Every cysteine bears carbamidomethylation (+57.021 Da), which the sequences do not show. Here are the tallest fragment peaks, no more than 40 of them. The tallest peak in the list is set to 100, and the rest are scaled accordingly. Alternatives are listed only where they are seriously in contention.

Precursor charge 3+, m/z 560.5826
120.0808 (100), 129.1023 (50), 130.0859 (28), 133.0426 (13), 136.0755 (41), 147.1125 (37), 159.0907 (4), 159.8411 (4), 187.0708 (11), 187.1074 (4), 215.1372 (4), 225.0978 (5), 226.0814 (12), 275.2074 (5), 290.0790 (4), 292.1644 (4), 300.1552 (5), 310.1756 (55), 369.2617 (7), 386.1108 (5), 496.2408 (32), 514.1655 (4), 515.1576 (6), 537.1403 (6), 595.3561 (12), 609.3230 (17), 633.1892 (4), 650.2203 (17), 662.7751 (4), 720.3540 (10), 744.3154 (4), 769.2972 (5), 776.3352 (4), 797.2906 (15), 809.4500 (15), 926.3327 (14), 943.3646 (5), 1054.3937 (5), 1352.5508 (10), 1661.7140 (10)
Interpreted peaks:
mz,ion
147.11,y1
310.18,y2
496.24,y4
609.32,y5
776.34,y12++
943.36,b7
129.10,y1-H2O
130.09,y1-NH3
292.16,y2-H2O
720.35,y6-NH3
225.10,b2-H2O
226.08,b2-NH3
386.11,b3-NH3
537.14,b4-NH3
650.22,b5-NH3
797.29,b6-NH3
926.33,b7-NH3
1054.39,b8-NH3
1352.55,b11-H2O
187.07,internal GE
300.16,internal LGE
120.08,immonium F
133.04,immonium C(cam)
136.08,immonium Y
What it could be: {"QNCELFEQLGEYK and a sodium ion in place of a proton (+21.982 Da), position not fixed by the fragments": 0.90}
Protein: Albumin (ALB, P02768)
Location: 414-426
Organism: Homo sapiens
Precursor neutral mass: 1678.726 Da

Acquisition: Species: Homo sapiens. Label-free proteomics of cerebrospinal fluid from children with bacterial meningitis, viral meningitis and non-infected hospital controls. The aim is to find proteins that distinguish bacterial meningitis from the other groups as diagnostic biomarkers. Sample conditions: material: cerebrospinal fluid. The peptides come from proteins digested with trypsin. Spectra from Q Exactive. Charge deconvolution was applied to those fragments whose charge was readable.